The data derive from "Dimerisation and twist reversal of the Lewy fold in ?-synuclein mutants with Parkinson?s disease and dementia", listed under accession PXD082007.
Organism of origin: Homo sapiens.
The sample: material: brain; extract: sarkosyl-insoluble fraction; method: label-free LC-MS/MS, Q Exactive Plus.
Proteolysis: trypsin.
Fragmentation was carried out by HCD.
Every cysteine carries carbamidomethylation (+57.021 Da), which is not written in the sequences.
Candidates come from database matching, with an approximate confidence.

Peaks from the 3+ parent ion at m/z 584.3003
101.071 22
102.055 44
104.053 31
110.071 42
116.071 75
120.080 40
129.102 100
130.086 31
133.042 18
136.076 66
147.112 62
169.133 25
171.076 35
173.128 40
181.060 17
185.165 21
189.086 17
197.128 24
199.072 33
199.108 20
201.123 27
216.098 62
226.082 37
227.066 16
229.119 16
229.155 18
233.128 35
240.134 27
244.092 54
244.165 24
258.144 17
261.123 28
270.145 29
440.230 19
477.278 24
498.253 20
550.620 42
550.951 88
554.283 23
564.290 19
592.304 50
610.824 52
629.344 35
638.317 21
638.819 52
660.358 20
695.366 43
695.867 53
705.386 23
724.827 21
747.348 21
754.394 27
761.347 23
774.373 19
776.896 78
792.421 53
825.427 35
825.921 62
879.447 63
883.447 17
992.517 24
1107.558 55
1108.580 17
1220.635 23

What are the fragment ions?
y1-H2O (129.10) | y8 (879.45) | a2 (216.10) | y1 (147.11) | y10 (1107.56) | b2 (244.09) | y7 (792.42) | y11++ (610.82) | y5 (592.30) | Imm-E (102.06) | b2-H2O (226.08) | y1-NH3 (130.09) | y14++ (754.39) | y4 (477.28) | y6 (705.39) | y11 (1220.64) | y10++ (554.28) | y12++ (660.36) | y8++ (440.23) | b2-NH3 (227.07)

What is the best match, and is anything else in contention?
NESTVLDLSSIDSSRK
Chance of being right: 99%

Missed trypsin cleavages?
1 altogether: after R15.